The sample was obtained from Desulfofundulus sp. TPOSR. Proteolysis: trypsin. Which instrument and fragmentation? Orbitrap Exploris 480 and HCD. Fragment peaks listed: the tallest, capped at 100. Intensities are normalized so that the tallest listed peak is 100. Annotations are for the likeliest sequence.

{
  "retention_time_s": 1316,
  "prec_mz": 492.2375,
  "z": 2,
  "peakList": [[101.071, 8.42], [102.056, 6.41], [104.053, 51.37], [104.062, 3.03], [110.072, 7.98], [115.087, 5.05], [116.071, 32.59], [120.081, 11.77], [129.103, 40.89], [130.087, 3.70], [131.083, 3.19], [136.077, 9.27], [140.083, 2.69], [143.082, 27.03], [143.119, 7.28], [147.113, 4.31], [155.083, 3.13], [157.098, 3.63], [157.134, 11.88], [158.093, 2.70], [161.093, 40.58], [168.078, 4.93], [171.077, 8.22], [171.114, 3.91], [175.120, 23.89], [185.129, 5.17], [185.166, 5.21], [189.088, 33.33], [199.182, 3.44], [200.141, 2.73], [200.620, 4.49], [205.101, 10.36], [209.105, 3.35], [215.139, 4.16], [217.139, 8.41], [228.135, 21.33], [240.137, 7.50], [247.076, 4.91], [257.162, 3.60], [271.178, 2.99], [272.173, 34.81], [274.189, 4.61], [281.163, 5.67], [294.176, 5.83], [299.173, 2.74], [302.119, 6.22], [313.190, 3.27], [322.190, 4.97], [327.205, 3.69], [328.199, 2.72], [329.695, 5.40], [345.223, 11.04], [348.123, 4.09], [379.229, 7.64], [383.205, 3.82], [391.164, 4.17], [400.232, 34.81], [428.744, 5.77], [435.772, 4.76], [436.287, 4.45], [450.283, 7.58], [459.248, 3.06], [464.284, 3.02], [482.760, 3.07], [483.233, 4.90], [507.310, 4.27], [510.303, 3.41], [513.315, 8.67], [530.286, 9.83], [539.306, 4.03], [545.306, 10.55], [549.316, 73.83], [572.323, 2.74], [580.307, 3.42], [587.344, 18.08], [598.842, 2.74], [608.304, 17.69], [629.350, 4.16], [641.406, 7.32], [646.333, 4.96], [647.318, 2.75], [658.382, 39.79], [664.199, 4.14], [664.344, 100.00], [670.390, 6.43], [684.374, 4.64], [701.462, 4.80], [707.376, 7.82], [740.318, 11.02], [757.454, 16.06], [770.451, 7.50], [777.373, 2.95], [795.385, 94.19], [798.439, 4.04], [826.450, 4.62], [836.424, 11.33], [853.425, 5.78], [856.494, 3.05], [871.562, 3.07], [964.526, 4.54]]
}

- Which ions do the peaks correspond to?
  Imm-M (104.053); Imm-F (120.081); internal-AV-CO (143.119); y1-NH3 (158.093); a2 (161.093); b2-H2O (171.077); internal-AV (171.114); y1 (175.120); b2 (189.088); internal-MD (247.076); y2-NH3 (257.162); y2 (274.189); b3-H2O (302.119); y3-NH3 (328.199); y3 (345.223); internal-TMD (348.123); internal-DGFA (391.164); precursor-H2O²⁺ (483.233); y5 (549.316); y6-H2O (646.333); y6-NH3 (647.318); y6 (664.344); y7-H2O (777.373); y7 (795.385)

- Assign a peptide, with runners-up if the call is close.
  STMDGFAVR, almost certain, 99%

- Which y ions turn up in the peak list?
  y1, y2, y3, y5, y6 and y7.

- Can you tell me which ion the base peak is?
  Ion y6 is the peak at m/z 664.344: the last 6 residues (DGFAVR), charge 1+.

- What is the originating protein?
  Molybdopterin molybdenumtransferase (GFC01_00410, A0A6N7ILC4, Desulfofundulus thermobenzoicus), residues 56 to 64; it is shared, with other genes numbering 1.